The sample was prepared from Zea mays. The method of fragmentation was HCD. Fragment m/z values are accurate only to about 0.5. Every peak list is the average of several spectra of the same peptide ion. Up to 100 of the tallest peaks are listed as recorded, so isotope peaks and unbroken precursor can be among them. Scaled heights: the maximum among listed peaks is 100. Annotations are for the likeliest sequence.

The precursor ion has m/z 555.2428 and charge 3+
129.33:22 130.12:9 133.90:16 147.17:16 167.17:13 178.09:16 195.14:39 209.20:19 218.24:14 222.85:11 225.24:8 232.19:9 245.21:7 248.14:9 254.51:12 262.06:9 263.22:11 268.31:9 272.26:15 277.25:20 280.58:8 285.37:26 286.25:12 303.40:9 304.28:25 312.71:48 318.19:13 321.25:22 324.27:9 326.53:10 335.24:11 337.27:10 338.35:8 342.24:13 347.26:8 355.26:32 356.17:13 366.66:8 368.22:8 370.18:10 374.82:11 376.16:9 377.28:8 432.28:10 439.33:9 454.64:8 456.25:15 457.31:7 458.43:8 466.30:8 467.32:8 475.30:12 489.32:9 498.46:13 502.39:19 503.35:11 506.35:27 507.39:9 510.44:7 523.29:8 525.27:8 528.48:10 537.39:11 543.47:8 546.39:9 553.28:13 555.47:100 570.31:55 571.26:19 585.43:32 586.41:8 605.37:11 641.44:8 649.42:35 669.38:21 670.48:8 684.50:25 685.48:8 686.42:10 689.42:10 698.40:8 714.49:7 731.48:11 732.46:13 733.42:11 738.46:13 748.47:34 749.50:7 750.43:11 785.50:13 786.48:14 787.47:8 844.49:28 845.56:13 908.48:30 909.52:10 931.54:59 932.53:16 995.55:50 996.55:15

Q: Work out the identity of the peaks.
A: 147.17 y1, 218.24 y2, 355.26 y3, 502.39 y4, 649.42 y5, 748.47 y6, 908.48 y7, 995.55 y8, 498.46 y8 2+, 195.14 b2, 342.24 b3, 456.25 b4, 570.31 b5, 669.38 b6, 335.24 b6 2+, 337.27 y3-H2O, 731.48 y6-NH3, 167.17 a2, 571.26 b5 iso1, 670.48 b6 iso1, 749.50 y6 iso1, 909.52 y7 iso1, 996.55 y8 iso1

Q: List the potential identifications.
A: {"GHM(+15.99)NNVSC(+57.02)VM(+15.99)FHAK": "99%"}

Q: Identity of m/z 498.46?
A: The signal at m/z 498.46 corresponds to y8 2+, namely the last 8 residues (SCVMFHAK), charge 2+.

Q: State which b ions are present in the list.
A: b2, b3, b4, b5 and b6.

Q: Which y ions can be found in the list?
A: y1, y2, y3, y4, y5, y6, y7 and y8.